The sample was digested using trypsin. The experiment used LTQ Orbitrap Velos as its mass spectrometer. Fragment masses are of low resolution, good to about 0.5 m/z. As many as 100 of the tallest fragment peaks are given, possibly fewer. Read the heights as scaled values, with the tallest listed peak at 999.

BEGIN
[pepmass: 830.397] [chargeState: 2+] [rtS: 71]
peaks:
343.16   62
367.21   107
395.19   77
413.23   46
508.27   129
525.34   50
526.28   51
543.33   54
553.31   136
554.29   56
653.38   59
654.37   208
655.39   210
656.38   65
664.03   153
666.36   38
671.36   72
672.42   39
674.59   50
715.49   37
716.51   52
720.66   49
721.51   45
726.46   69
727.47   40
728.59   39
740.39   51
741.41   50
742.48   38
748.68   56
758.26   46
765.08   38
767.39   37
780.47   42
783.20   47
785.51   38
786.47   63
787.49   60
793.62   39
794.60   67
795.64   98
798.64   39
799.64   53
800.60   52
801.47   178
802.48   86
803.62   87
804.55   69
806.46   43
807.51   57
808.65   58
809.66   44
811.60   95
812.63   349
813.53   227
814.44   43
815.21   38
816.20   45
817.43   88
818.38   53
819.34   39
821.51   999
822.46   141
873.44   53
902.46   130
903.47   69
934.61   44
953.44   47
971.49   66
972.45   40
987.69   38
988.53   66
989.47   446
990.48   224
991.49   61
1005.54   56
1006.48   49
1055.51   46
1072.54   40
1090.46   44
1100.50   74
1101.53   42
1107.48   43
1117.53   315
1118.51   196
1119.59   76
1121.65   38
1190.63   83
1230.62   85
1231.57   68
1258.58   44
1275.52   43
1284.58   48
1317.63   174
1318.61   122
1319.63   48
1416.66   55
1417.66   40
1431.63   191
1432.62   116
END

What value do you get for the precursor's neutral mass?
Multiplying (m/z − 1.00728) by 2 gives a neutral mass of 1658.779 Da.

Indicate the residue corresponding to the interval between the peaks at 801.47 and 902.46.
The separation is 100.99, consistent with threonine (T) at residue mass 101.05.

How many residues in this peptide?
Its length is 14 residues.

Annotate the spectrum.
{"367.21": "y3", "553.31": "y4", "801.47": "y6", "902.46": "y7", "989.47": "y8", "1117.53": "y9", "1230.62": "y10", "1317.63": "y11", "1416.66": "y12", "343.16": "b3", "543.33": "b5", "671.36": "b6", "1107.48": "b10", "971.49": "y8-H2O", "1100.50": "y9-NH3", "413.23": "b4-NH3", "525.34": "b5-H2O", "526.28": "b5-NH3", "653.38": "b6-H2O", "740.39": "b7-H2O", "988.53": "b9-H2O", "1090.46": "b10-NH3", "1275.52": "b11-H2O", "654.37": "y5 or b6-NH3", "821.51": "precursor-H2O(2+)", "554.29": "y4+i", "672.42": "b6+i", "802.48": "y6+i", "903.47": "y7+i", "990.48": "y8+i", "1101.53": "y9-NH3+i", "1118.51": "y9+i", "1231.57": "y10+i", "1318.61": "y11+i", "1417.66": "y12+i"}

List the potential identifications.
QDVSLQSTFTWYGK (confidence 0.99)

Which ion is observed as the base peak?
Ion: precursor-H2O(2+). m/z: 821.51. Corresponds to the whole peptide after loss of water.

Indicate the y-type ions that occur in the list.
y3, y4, y6, y7, y8, y9, y10, y11 and y12.

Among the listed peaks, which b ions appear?
b3, b5, b6 and b10.

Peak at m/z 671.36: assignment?
The peak at m/z 671.36 is assigned to b6, which represents the first 6 residues (QDVSLQ), charge 1+.